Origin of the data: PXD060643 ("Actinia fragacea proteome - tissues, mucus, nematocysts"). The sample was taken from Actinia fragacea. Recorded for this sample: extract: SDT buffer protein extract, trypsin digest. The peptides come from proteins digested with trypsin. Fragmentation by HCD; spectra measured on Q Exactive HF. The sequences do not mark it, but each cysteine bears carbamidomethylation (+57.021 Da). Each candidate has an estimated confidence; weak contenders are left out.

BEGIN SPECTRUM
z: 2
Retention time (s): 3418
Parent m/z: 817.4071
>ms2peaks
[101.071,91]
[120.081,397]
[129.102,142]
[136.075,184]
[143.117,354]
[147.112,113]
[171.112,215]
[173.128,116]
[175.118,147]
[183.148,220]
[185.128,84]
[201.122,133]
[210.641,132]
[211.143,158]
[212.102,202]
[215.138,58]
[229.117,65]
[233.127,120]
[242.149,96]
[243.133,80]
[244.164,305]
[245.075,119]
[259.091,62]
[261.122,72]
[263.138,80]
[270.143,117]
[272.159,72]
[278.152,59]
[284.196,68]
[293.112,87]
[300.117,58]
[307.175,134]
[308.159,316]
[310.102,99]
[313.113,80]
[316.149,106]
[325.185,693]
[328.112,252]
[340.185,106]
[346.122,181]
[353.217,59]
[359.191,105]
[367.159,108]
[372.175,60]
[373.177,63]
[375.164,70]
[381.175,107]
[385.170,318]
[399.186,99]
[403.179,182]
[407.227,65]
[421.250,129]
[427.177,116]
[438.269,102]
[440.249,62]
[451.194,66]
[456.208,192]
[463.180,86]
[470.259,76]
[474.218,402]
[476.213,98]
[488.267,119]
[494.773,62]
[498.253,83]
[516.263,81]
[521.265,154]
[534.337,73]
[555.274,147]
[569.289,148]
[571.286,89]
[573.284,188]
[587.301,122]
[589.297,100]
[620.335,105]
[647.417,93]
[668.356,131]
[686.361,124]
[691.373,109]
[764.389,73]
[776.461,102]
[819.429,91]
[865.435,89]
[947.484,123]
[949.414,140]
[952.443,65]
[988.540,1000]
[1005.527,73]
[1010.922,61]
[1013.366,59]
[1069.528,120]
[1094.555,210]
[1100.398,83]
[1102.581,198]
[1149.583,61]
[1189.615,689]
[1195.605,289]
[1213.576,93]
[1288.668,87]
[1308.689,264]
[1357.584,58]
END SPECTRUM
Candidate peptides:
1) EDTVSNPDEIIFVR (secure)
Molecular formula: C71H112N18O26
Theoretical neutral mass: 1632.7995 Da
Precursor error: +0.1 ppm
Explained intensity: 27%
From protein: Uncharacterized protein LOC116305851 isoform X1 (LOC116305851, A0A6P8IWC8)
Termini: one end was not made by the enzyme
Order not fixed by the main ion series: E1-D2, P7-D8, F12-V13
What each peak is:
120.081: immonium F
175.118: y1
245.075: b2
316.149: internal DTV
328.112: b3-H2O
346.122: b3
403.179: internal DTVS
421.250: y3
427.177: b4-H2O
494.773: y8 2+
534.337: y4
647.417: y5
686.361: y12-H2O 2+
776.461: y6
988.540: y8
1102.581: y9
1189.615: y10